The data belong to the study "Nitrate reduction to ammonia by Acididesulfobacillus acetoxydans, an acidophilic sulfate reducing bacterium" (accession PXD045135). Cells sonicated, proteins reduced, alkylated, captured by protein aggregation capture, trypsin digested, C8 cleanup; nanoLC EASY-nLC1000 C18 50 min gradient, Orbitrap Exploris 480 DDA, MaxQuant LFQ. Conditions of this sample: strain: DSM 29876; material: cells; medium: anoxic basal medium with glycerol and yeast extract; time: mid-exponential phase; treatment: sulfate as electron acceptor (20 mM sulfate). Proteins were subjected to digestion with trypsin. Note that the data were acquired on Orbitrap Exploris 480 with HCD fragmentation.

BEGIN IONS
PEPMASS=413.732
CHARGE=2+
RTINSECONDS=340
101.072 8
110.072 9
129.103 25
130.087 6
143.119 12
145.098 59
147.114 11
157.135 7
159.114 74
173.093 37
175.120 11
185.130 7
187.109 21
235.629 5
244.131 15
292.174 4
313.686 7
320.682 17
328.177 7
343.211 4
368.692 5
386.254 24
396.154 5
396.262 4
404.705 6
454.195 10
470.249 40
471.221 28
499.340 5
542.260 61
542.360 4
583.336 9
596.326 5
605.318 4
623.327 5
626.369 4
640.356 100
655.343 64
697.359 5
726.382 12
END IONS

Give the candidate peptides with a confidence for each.
SVGIGHTR (prob. 95%)

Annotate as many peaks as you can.
175.12 y1+
470.25 y4+
235.63 y4++
583.34 y5+
292.17 y5++
640.36 y6+
320.68 y6++
187.11 b2+
244.13 b3+
623.33 y6-NH3+
159.11 a2+
110.07 imm H

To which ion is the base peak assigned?
The annotation at m/z 640.356 is y6+, which stands for the last 6 residues (GIGHTR), charge 1+.

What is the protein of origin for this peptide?
Glutamine--fructose-6-phosphate aminotransferase [isomerizing] (glmS, A0A8S0VW29), residues 67 to 74.

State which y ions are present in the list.
y1, y4, y5 and y6.